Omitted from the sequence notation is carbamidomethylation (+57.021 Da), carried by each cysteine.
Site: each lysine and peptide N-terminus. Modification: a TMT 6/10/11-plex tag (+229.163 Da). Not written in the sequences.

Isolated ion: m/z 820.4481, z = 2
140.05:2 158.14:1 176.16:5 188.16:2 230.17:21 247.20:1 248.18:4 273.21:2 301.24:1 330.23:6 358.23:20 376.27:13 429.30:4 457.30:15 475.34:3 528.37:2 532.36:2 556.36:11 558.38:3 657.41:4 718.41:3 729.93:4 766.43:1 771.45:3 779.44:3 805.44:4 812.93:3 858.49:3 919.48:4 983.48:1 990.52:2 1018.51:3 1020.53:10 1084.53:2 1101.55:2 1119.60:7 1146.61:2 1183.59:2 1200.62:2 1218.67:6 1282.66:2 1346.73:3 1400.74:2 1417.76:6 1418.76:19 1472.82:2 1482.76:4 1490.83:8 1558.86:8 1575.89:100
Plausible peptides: {"QVVTNSCM[Oxidation]VK": "99%"}
PTMs: oxidation on M8; Elemental formula: C63[13C]8H124N16[15N]2O21S2; Calculated monoisotopic mass: 1638.8839 Da; Precursor error: -1.4 ppm; Cleavages seen: 9 of 9; Species: Nematostella vectensis; Observed mass: 1638.882 Da
Matched peaks:
mz,ion
376.27,y1
475.34,y2
983.48,y6
1084.53,y7
1183.59,y8
1282.66,y9
358.23,b1
457.30,b2
556.36,b3
657.41,b4
771.45,b5
858.49,b6
1018.51,b7
558.38,y3-CH4SO
718.41,y4-CH4SO
805.44,y5-CH4SO
919.48,y6-CH4SO
1020.53,y7-CH4SO
1119.60,y8-CH4SO
1218.67,y9-CH4SO
1101.55,b8-CH4SO
1200.62,b9-CH4SO
330.23,a1
429.30,a2
528.37,a3
990.52,a7
230.17,cleaved tag

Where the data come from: The sample analysed here came from Nematostella vectensis. Sample details: material: decellularized mesoglea (extracellular matrix). For digestion, trypsin was used. What were the spectra measured on? Q Exactive.